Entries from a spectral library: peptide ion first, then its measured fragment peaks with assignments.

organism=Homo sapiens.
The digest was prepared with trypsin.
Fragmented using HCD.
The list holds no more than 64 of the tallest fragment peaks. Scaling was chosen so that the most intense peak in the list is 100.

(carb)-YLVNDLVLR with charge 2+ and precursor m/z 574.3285
* 129.102,6
* 136.076,54 = Imm-Y
* 157.098,5
* 158.093,1 = y1-NH3
* 175.119,20 = y1
* 179.082,89 = a1
* 185.165,10 = internal LV-CO
* 201.124,1 = internal DL-CO
* 207.077,70 = b1
* 213.160,7 = internal LV
* 214.119,3 = internal VN
* 228.171,1
* 229.119,2 = internal DL
* 230.077,5 = internal ND
* 235.119,4
* 249.160,23
* 256.166,7
* 260.198,1
* 271.177,5 = y2-NH3
* 275.139,3
* 277.155,12
* 288.203,11 = y2
* 292.167,2 = a2
* 312.120,1
* 315.167,2
* 320.161,33 = b2
* 327.203,5 = internal LVN
* 328.188,2 = internal DLV
* 329.146,11 = internal VND
* 343.161,13 = internal NDL
* 370.246,3 = y3-NH3
* 387.272,10 = y3
* 397.208,4
* 397.256,2
* 414.237,3
* 419.229,5 = b3
* 425.203,3
* 442.230,15 = internal LVND
* 483.331,1 = y4-NH3
* 494.309,14
* 500.356,38 = y4
* 524.273,2
* 541.300,2
* 555.314,3
* 580.349,1
* 598.357,2 = y5-NH3
* 615.383,19 = y5
* 633.338,1
* 648.299,6 = b5
* 708.404,3
* 711.415,1 = y6-H2O
* 712.400,9 = y6-NH3
* 729.426,97 = y6
* 740.394,6
* 761.383,4 = b6
* 810.483,2 = y7-H2O
* 811.468,7 = y7-NH3
* 821.487,2
* 828.495,100 = y7
* 839.467,3
* 860.453,4 = b7
* 892.525,4
* 924.558,3 = y8-NH3
* 941.578,34 = y8
Confidence: firm, 99%

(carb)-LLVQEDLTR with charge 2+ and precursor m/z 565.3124
* 101.071,10 = Imm-Q
* 102.055,10 = Imm-E
* 104.053,8
* 110.072,17
* 120.081,46
* 129.102,91 = a1
* 130.087,10
* 136.076,22
* 143.118,12
* 147.113,17
* 157.097,100 = b1
* 157.133,6
* 158.093,8 = y1-NH3
* 166.061,7
* 175.119,34 = y1
* 183.113,6
* 185.129,8
* 185.165,17 = internal LV-CO
* 186.088,9
* 199.181,79
* 201.123,11 = internal DL-CO
* 204.135,10
* 213.159,7 = internal LV
* 227.175,38
* 228.134,15 = internal VQ
* 229.118,6 = internal DL
* 242.186,9 = a2
* 251.150,13
* 259.107,6
* 259.141,7 = y2-NH3
* 270.181,67 = b2
* 276.166,11 = y2
* 286.140,10
* 298.212,9
* 299.171,11
* 372.185,9 = y6-H2O²⁺
* 389.251,29 = y3
* 390.239,6
* 398.200,6
* 430.331,7
* 431.263,13
* 448.341,7
* 504.277,30 = y4
* 526.301,8
* 544.345,7
* 573.336,6
* 617.365,9
* 633.321,43 = y5
* 641.324,14
* 662.326,10
* 663.329,16
* 729.426,15
* 732.390,16
* 740.394,15
* 743.368,13 = y6-H2O
* 744.354,25 = y6-NH3
* 761.379,94 = y6
* 777.372,7
* 831.458,11
* 842.514,8
* 860.448,80 = y7
* 874.427,7
* 902.494,46
* 973.533,33 = y8
Confidence: firm, 99%

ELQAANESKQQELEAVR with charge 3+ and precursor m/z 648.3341
* 101.071,29 = Imm-Q
* 102.055,10 = a1
* 110.072,31
* 117.102,9
* 120.081,8
* 129.066,8
* 129.102,100
* 130.086,6
* 136.076,8
* 147.113,6
* 155.081,5
* 175.087,5
* 175.119,28 = y1
* 185.165,9
* 186.087,7
* 197.128,22
* 199.108,6
* 200.139,5
* 211.105,7
* 213.086,5
* 215.139,32 = a2
* 216.134,9
* 225.123,13 = b2-H2O
* 226.118,7
* 227.102,14
* 228.133,15
* 240.134,5
* 242.149,7
* 244.092,7
* 345.224,13 = y3
* 353.181,30 = b3-H2O
* 355.198,9
* 424.221,7 = b4-H2O
* 445.234,9
* 474.267,12 = y4
* 513.775,8
* 525.279,6
* 587.352,16 = y5
* 594.329,6 = y10²⁺
* 600.822,6
* 634.829,9
* 673.332,8
* 673.835,11
* 695.387,10
* 696.399,7
* 716.390,14 = y6
* 730.372,36
* 746.357,16
* 748.373,6
* 751.381,6 = y13²⁺
* 761.377,10
* 764.357,8
* 786.898,5 = y14²⁺
* 787.403,6 = y14²⁺ iso1
* 827.432,5 = y7-NH3
* 842.423,6 = y15-NH3²⁺
* 844.453,18 = y7
* 863.423,6
* 942.453,8
* 955.482,11 = y8-NH3
* 972.510,19 = y8
* 1100.602,6 = y9
* 1140.562,19
* 1187.641,7 = y10
Confidence: firm, 99%

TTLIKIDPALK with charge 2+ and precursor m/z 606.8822
* 129.102,15 = y1-H2O
* 130.086,14 = y1-NH3
* 147.113,16 = y1
* 149.045,3
* 157.097,2
* 167.055,13
* 169.097,9 = internal PA
* 175.108,3 = a2
* 185.092,11 = b2-H2O
* 199.180,4 = internal LI-CO
* 203.102,13 = b2
* 213.992,3
* 221.084,14
* 225.042,32
* 227.022,3
* 227.175,2 = internal LI
* 239.095,45
* 242.186,9 = y2-H2O
* 255.018,4
* 260.196,11 = y2
* 264.980,4
* 281.050,2
* 282.180,10 = internal PAL
* 284.008,4
* 291.199,2
* 295.102,11
* 298.176,42 = b3-H2O
* 299.062,21
* 306.991,15
* 313.024,8
* 313.113,3
* 316.186,21 = b3
* 331.234,4 = y3
* 355.069,3
* 357.211,4 = internal KID
* 359.028,3
* 369.119,3
* 377.157,3
* 392.749,8 = y7²⁺
* 401.276,7
* 410.280,2
* 419.746,2
* 428.286,100 = y4
* 429.280,19
* 470.297,3 = internal IKID
* 505.834,13 = y9²⁺
* 543.313,5 = y5
* 556.360,4 = y10²⁺
* 556.852,2
* 583.384,2
* 638.384,4 = y6-H2O
* 644.343,2
* 656.396,20 = y6
* 670.450,9 = b6
* 680.722,3
* 702.920,3
* 706.432,4
* 751.468,3
* 784.492,38 = y7
* 785.476,57 = b7
* 897.577,25 = y8
* 953.565,13 = b9
* 1010.652,12 = y9
* 1066.653,4 = b10
Confidence: firm, 99%

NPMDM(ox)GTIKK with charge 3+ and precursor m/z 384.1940
* 129.103,100 = y1-H2O
* 130.087,30 = y1-NH3
* 147.114,35 = y1
* 153.103,22
* 155.083,39
* 182.046,9
* 184.110,9 = a2
* 195.078,12 = b2-NH3
* 196.062,12
* 197.057,23
* 199.073,7
* 201.107,16
* 229.102,8
* 239.087,20
* 242.188,19
* 247.076,7
* 254.152,5
* 257.199,12 = y2-H2O
* 258.183,5 = y2-NH3
* 263.071,5
* 264.143,13
* 264.681,5 = y5-H2O²⁺
* 270.146,31 = y7³⁺
* 273.686,5 = y5²⁺
* 275.210,22 = y2
* 291.480,8
* 306.200,10
* 309.092,38
* 315.206,9 = y6-CH4SO²⁺
* 326.119,5 = b3-NH3
* 338.694,6 = y6-NH3²⁺
* 342.115,5
* 344.131,16 = internal PMD
* 345.507,11
* 347.205,13 = y6²⁺
* 351.510,5
* 355.199,9
* 359.174,5
* 366.843,7
* 370.285,5 = y3-H2O
* 372.718,6 = y7-CH4SO²⁺
* 388.294,25 = y3
* 395.712,9 = y7-H2O²⁺
* 403.129,8
* 404.718,21 = y7²⁺
* 421.139,5 = internal DM(ox)GT
* 424.121,28
* 436.716,5
* 452.220,6
* 458.175,5 = b4
* 470.240,7 = y8²⁺
* 486.765,5
* 489.344,8 = y4
* 507.159,5
* 516.216,5
* 528.354,12 = y5-H2O
* 546.365,24 = y5
* 629.403,14 = y6-CH4SO
* 631.229,5
* 662.315,5
* 693.403,8 = y6
* 726.422,6
* 744.432,14 = y7-CH4SO
* 808.425,9 = y7
Confidence: firm, 99%